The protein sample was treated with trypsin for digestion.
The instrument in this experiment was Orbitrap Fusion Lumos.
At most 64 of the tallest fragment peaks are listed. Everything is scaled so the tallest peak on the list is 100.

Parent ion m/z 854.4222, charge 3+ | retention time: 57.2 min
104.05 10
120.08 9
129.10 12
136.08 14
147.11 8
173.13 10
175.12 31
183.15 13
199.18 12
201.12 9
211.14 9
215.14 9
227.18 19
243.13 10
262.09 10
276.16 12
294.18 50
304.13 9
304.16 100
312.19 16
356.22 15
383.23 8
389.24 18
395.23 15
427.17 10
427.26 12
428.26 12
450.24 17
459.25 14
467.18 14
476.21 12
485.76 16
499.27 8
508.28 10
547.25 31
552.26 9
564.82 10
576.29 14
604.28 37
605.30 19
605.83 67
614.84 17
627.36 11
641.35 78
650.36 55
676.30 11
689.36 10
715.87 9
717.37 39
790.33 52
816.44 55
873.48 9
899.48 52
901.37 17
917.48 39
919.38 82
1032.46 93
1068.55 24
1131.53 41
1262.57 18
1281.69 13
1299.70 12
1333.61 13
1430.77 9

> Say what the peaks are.
175.12,y1 +R
304.16,y2 +E
476.21,y4 +GD
547.25,y5 +A
676.30,y6 +E
790.33,y7 +N
919.38,y8 +E
1032.46,y9 +I
1131.53,y10 +V
1262.57,y11 +M
1333.61,y12 +A
201.12,b2 +SL
604.28,b5 +EHH
717.37,b6 +I
816.44,b7 +V
917.48,b8 +T
459.25,b8++
614.84,b11++ +PLT
1299.70,b12 +A
650.36,b12++
715.87,b13++ +M
901.37,y8-H2O
899.48,b8-H2O
450.24,b8-H2O++
605.83,b11-H2O++
1281.69,b12-H2O
641.35,b12-H2O++
173.13,a2
576.29,a5
183.15,internal-PL-CO
211.14,internal-PL
215.14,internal-LT
243.13,internal-LE
294.18,internal-TPL-H2O
312.19,internal-TPL
383.23,internal-PLTA
104.05,immonium M

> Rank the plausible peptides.
* SLEHHIVTPLTAMVIENEAGDER, 0.90

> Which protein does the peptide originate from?
Inter-alpha-trypsin inhibitor heavy chain H2 isoform X1 (ITIH2, A0A6J2CZC3), residues 616 to 638.